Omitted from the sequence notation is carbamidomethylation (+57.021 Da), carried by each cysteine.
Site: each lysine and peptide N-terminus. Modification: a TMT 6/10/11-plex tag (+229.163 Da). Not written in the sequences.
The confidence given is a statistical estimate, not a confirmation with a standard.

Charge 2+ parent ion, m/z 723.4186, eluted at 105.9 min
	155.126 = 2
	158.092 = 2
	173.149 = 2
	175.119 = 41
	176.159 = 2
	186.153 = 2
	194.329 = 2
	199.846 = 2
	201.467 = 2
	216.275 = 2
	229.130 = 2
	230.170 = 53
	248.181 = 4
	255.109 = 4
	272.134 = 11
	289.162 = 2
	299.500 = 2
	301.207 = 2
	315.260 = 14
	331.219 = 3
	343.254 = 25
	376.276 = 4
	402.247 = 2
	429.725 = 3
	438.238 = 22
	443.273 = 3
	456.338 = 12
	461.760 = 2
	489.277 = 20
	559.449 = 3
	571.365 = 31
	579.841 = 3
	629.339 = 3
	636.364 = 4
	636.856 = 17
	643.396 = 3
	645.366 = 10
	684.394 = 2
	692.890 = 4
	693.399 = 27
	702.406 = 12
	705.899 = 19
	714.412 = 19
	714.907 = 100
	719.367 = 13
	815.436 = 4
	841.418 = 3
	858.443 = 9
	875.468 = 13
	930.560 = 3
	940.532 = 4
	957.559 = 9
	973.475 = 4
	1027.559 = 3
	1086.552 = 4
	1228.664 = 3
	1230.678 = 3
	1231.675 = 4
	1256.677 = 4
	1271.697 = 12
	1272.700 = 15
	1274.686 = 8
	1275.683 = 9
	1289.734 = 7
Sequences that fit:
1. LIDRTESLNR: 0.99
Modified residues: only the fixed ones
Formula: C58[13C]4H109N18[15N]O20
Precursor mass error: +1.8 ppm
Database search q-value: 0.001
Taxon: Homo sapiens
Observed mass: 1444.823 Da
Residues the ladder does not order: T5-E6
Peak identities: 175.12: y1 | 289.16: y2 | 402.25: y3 | 489.28: y4 | 719.37: y6 | 875.47: y7 | 438.24: y7^2 | 343.25: b1 | 456.34: b2 | 571.37: b3 | 957.56: b6 | 636.36: b9^2 | 158.09: y1-NH3 | 272.13: y2-NH3 | 858.44: y7-NH3 | 429.73: y7-NH3^2 | 973.48: y8-NH3 | 1086.55: y9-NH3 | 940.53: b6-NH3 | 1027.56: b7-NH3 | 315.26: a1 | 714.41: p-H2O^2 | 714.91: p-NH3^2 | 230.17: tag ion

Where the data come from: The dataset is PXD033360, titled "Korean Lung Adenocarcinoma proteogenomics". The sample under study is from Homo sapiens. Recorded for this sample: material: lung tissue; clinical group: never-smoker lung adenocarcinoma without EGFR or ALK alteration; extract: tryptic peptides, high-pH reversed-phase fraction, global proteome; fraction: 18. Cleaved with trypsin. Data were collected with HCD fragmentation on Q Exactive.